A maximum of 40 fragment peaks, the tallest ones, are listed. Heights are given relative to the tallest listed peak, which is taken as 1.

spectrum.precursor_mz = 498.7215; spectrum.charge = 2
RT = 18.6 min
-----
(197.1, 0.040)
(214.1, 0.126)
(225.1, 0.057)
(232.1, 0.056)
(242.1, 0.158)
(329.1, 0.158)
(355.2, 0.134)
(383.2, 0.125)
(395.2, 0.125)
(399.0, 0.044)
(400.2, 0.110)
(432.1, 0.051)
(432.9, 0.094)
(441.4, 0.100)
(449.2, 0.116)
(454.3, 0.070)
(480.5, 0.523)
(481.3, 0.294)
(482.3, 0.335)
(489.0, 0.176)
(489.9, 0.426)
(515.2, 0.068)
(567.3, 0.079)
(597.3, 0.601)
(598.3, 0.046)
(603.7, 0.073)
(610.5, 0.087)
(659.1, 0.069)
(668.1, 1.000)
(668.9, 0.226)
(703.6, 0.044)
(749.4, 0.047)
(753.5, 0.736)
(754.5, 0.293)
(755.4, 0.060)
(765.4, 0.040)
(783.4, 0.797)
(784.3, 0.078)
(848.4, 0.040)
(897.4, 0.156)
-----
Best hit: VNDADSYGR, almost certain, 99%
Modifications: none; Monoisotopic mass: 995.4308 Da; Share of listed intensity explained: 43%; Bond coverage: 7 of 8; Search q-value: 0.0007; Observed mass: 995.428 Da; Stretches of unproven order: G8-R9
Identified fragments:
-----
(197.1, 0.040) "b2-NH3"
(214.1, 0.126) "b2"
(225.1, 0.057) "unknown"
(232.1, 0.056) "y2"
(242.1, 0.158) "unknown"
(329.1, 0.158) "b3"
(355.2, 0.134) "unknown"
(383.2, 0.125) "b4-NH3"
(395.2, 0.125) "y3"
(399.0, 0.044) "unknown"
(400.2, 0.110) "b4"
(432.1, 0.051) "unknown"
(432.9, 0.094) "unknown"
(441.4, 0.100) "unknown"
(449.2, 0.116) "y8 2+"
(454.3, 0.070) "unknown"
(480.5, 0.523) "unknown"
(481.3, 0.294) "unknown"
(482.3, 0.335) "y4"
(489.0, 0.176) "unknown"
(489.9, 0.426) "parent-H2O 2+"
(515.2, 0.068) "b5"
(567.3, 0.079) "unknown"
(597.3, 0.601) "y5"
(598.3, 0.046) "y5 M+1"
(603.7, 0.073) "unknown"
(610.5, 0.087) "unknown"
(659.1, 0.069) "unknown"
(668.1, 1.000) "unknown"
(668.9, 0.226) "unknown"
(703.6, 0.044) "unknown"
(749.4, 0.047) "unknown"
(753.5, 0.736) "unknown"
(754.5, 0.293) "unknown"
(755.4, 0.060) "unknown"
(765.4, 0.040) "unknown"
(783.4, 0.797) "y7"
(784.3, 0.078) "y7 M+1"
(848.4, 0.040) "unknown"
(897.4, 0.156) "y8"
-----

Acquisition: The proteins had been digested by trypsin. Fragmentation was carried out by CID, with LTQ Orbitrap Velos as the instrument. Fragment m/z values are accurate only to about 0.5.